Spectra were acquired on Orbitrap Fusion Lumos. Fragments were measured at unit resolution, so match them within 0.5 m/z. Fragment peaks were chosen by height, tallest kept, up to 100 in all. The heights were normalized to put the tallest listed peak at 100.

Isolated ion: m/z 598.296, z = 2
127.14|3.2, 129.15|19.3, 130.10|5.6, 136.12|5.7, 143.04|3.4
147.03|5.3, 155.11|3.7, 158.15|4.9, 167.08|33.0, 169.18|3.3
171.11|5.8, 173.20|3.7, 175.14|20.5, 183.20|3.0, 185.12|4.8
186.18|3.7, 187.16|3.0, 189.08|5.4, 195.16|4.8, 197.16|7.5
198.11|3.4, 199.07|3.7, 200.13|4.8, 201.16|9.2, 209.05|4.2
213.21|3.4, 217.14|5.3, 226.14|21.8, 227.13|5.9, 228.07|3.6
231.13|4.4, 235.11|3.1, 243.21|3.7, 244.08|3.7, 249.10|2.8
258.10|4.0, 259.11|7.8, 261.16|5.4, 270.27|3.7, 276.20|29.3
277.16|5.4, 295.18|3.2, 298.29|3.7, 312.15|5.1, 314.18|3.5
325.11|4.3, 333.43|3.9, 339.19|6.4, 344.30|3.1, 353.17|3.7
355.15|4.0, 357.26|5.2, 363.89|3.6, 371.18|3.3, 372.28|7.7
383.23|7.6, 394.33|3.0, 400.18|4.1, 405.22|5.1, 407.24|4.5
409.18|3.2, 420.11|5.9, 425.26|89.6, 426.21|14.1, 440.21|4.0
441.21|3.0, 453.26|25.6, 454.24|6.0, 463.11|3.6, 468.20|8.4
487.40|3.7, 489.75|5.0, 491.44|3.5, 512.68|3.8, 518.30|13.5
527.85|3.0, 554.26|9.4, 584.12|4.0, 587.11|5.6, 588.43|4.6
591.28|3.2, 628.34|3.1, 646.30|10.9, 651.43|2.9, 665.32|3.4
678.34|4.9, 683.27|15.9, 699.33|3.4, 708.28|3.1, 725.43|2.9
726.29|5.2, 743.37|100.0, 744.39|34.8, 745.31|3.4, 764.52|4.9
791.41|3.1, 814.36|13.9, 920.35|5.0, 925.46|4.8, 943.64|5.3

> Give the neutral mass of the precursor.
1194.577 Da = 2 × (m/z − 1.00728).

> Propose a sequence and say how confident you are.
[-17.0265]-QFGHPQIETR [99%]

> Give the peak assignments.
743.37 -> y6; 425.26 -> a4; 744.39 -> y6 M+1; 276.20 -> y2; 453.26 -> b4; 175.14 -> y1; 518.30 -> y4; 646.30 -> y5; 454.24 -> b4 M+1; 405.22 -> y3; 678.34 -> b6; 231.13 -> a2; 628.34 -> y5-H2O; 791.41 -> b7; 725.43 -> y6-H2O

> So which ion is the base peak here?
Peak at m/z 743.37, assigned y6: the last 6 residues (PQIETR), charge 1+.

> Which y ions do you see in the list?
y1, y2, y3, y4, y5 and y6.

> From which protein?
Spectrin beta chain, erythrocytic (Sptb, P15508), residues 700 to 709.

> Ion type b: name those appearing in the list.
b4, b6 and b7.